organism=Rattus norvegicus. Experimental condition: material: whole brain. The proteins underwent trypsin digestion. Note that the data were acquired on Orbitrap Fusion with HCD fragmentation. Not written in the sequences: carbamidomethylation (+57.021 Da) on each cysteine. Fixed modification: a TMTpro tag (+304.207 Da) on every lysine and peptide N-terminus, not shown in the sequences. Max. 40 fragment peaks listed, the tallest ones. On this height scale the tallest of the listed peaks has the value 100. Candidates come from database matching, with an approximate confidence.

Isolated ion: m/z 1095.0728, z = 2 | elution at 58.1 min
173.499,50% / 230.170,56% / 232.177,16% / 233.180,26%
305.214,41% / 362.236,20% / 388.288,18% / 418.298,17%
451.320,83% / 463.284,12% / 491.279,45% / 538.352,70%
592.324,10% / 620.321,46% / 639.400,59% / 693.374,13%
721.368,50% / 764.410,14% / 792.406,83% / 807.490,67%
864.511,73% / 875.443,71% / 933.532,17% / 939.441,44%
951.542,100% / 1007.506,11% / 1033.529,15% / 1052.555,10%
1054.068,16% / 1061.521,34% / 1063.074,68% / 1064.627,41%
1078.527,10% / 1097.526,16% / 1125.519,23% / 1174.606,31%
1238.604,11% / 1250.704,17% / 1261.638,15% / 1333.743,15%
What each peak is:
451.320,y1 +K
538.352,y2 +S
639.400,y3 +T
807.490,y5 +PA
864.511,y6 +G
951.542,y7 +S
1064.627,y8 +I
1250.704,y9 +W
362.236,b1 +G
491.279,b2 +E
620.321,b3 +E
721.368,b4 +T
792.406,b5 +A
939.441,b6 +M[+15.9949]
1125.519,b7 +W
1238.604,b8 +I
933.532,y7-H2O
1333.743,y10-CH4SO
875.443,b6-CH4SO
1061.521,b7-CH4SO
1174.606,b8-CH4SO
1261.638,b9-CH4SO
463.284,a2
592.324,a3
693.374,a4
764.410,a5
1097.526,a7
1063.074,parent-CH4SO++
305.214,intact tag
Best candidate: GEETAM[+15.9949]WISGPATSK
ID confidence: very high
PTMs: oxidation on M6
Molecular formula: C83[13C]14H155N19[15N]4O31S
Error: -0.9 ppm
Bonds covered: 13 of 14
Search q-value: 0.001
Source protein: cAMP and cAMP-inhibited cGMP 3',5'-cyclic phosphodiesterase 10A (Pde10a, Q9QYJ6)
Position in protein: 768-782
Taxon: Rattus norvegicus
Neutral mass: 2188.131 Da
Residues whose order the peaks leave open: P11-A12